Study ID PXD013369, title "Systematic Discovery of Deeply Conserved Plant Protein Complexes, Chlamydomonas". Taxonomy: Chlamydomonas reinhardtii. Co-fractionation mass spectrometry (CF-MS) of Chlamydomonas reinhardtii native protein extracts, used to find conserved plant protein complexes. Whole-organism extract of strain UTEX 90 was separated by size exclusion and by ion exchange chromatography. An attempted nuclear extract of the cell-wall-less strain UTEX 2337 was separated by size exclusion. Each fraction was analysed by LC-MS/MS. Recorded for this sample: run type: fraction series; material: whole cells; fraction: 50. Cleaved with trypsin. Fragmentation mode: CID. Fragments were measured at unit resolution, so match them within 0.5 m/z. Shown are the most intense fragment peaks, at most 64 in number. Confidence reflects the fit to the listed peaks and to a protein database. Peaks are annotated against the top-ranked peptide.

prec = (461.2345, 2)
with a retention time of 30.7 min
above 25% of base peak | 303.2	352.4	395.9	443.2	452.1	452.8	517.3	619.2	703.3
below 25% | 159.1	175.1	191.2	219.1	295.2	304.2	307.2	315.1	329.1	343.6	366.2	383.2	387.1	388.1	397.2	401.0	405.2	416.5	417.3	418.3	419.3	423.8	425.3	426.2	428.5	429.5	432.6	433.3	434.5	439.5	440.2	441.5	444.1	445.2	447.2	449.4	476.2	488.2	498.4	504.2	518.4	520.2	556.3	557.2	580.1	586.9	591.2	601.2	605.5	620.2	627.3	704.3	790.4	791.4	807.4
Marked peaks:
imm. W 159.1
y1 175.1
a2 191.2
b2 219.1
y2 303.2
y5^2 352.4
b3-18 387.1
b3-18 isotope 388.1
y6^2 395.9
b3 405.2
y3 418.3
y3 isotope 419.3
parent-18^2 452.1
a4 476.2
b4 504.2
y4 517.3
y4 isotope 518.4
a5 591.2
b5-18 601.2
b5 619.2
b5 isotope 620.2
y5 703.3
y5 isotope 704.3
y6 790.4
y6 isotope 791.4
Interpretation: MSWVDKR
Assignment confidence: 99%
Mods: none
Chemical formula: C40H64N12O11S
Monoisotopic mass: 920.4538 Da
Error: +0.7 ppm
Matched intensity: 62%
Bonds covered: 6 of 6
From protein: pyruvate, phosphate dikinase (CHLRE_17g734548v5, A0A2K3CR97)
Protein's organism: Chlamydomonas reinhardtii
Precursor neutral mass: 920.454 Da
Cleavage: one end was not made by the enzyme
Residues whose order the peaks leave open: none